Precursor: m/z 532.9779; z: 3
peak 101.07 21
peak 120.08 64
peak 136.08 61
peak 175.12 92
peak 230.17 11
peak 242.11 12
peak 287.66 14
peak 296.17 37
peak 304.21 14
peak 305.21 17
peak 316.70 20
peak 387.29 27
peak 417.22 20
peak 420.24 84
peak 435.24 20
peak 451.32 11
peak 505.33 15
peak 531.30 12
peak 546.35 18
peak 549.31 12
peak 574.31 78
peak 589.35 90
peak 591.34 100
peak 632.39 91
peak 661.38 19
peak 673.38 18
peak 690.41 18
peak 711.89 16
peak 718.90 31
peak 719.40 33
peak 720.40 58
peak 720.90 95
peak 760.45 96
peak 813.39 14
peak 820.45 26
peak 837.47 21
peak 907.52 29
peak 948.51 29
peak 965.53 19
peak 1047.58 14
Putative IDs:
1) [+304.2071]-DIVQFVPYRR (prob. 0.99)
Modifications: a TMTpro tag on the N-terminus
Mass error: +0.6 ppm
Backbone bonds with an ion: 6 of 9
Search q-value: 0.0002
Neutral mass: 1595.912 Da
Annotated peaks:
* 101.07 = imm Q
* 120.08 = imm F
* 136.08 = imm Y
* 175.12 = y1
* 287.66 = y4-NH3^2
* 296.17 = y4^2
* 305.21 = intact tag
* 417.22 = internal PYR
* 420.24 = b1
* 505.33 = a2
* 574.31 = y4-NH3
* 589.35 = y9^2
* 591.34 = y4
* 632.39 = b3
* 673.38 = y5-NH3
* 690.41 = y5
* 760.45 = b4
* 820.45 = y6-NH3
* 837.47 = y6
* 907.52 = b5
* 948.51 = y7-NH3
* 965.53 = y7
* 1047.58 = y8-NH3

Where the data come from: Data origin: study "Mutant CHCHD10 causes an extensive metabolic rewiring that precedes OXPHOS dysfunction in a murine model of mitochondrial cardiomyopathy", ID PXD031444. This sample is of Mus musculus origin. The sample: material: heart. For digestion, trypsin was used. Fragment spectra were generated by HCD and measured on Orbitrap Fusion Lumos.